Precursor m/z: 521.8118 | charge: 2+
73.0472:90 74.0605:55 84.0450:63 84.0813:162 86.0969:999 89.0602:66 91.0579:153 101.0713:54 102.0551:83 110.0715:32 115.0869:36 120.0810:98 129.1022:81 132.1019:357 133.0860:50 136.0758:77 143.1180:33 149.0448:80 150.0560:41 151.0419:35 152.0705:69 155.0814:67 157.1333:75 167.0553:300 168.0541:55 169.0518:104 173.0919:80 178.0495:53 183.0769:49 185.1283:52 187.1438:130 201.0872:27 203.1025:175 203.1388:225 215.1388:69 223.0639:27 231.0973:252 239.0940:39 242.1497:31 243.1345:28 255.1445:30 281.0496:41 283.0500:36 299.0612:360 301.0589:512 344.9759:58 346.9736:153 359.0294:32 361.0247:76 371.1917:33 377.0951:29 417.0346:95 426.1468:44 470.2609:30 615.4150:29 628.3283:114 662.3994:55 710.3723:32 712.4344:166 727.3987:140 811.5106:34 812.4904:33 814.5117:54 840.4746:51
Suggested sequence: KELQEVIAL 95%
Mods: none
Molecular formula: C47H83N11O15
Precursor mass error: +2.0 ppm
Share of listed intensity explained: 36%
Species: Homo sapiens
Precursor neutral mass: 1041.609 Da
Peak labels: 132.1019 = y1, 203.1388 = y2, 628.3283 = b5, 727.3987 = b6, 840.4746 = b7, 185.1283 = y2-H2O, 710.3723 = b6-NH3, 812.4904 = a7, 371.1917 = int. ELQ, 470.2609 = int. LQEV, 84.0450 = immonium E-H2O, 84.0813 = immonium K-NH3, 86.0969 = immonium L/I, 101.0713 = immonium Q, 102.0551 = immonium E

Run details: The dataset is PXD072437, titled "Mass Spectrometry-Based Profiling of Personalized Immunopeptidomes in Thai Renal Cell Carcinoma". Species sampled: Homo sapiens. Tissue pulverised and lysed; HLA class I complexes immunopurified with W6/32 antibody on Protein G; peptides eluted in 10% acetic acid; offline RP-HPLC into 11 pooled fractions; nano LC-MS/MS on Q Exactive, label-free. The sample: material: kidney tumour tissue; clinical group: renal cell carcinoma; extract: HLA class I immunopeptides (W6/32 immunoprecipitation); fraction: 5. No protease was added before measurement. Data acquired on Q Exactive HF.